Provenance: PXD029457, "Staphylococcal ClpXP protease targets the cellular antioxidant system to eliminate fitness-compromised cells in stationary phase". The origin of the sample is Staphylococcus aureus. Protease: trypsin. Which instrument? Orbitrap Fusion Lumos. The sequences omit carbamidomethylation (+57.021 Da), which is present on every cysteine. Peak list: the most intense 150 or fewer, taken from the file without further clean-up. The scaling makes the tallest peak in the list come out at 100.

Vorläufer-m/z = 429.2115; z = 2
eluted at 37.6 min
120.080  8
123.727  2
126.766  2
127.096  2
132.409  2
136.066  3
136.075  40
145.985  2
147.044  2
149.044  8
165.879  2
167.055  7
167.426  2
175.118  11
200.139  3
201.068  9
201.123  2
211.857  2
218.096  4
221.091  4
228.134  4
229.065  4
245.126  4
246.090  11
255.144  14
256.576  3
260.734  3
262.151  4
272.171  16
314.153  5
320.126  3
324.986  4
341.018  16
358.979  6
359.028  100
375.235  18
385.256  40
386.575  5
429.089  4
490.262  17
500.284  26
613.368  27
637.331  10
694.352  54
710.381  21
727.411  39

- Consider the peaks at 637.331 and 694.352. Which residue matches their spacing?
  Gap of 57.021 observed, consistent with residue mass 57.021 for glycine (G).

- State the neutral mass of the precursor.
  Computed: 856.408 Da. Method: (m/z − 1.00728) × 2.

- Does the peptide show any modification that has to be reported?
  No modification to report.

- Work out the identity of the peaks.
  175.118: y1 | 262.151: y2 | 375.235: y3 | 490.262: y4 | 637.331: y5 | 694.352: y6 | 221.091: b2 | 245.126: y2-17 | 320.126: internal GFD | 120.080: immonium F | 136.075: immonium Y

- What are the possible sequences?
  YGFDLSR
Confidence: 98%

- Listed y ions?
  y1, y2, y3, y4, y5 and y6.

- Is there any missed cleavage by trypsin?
  It has none.

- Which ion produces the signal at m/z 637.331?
  m/z 637.331 represents y5, namely the last 5 residues (FDLSR), charge 1+.

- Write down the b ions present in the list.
  b2.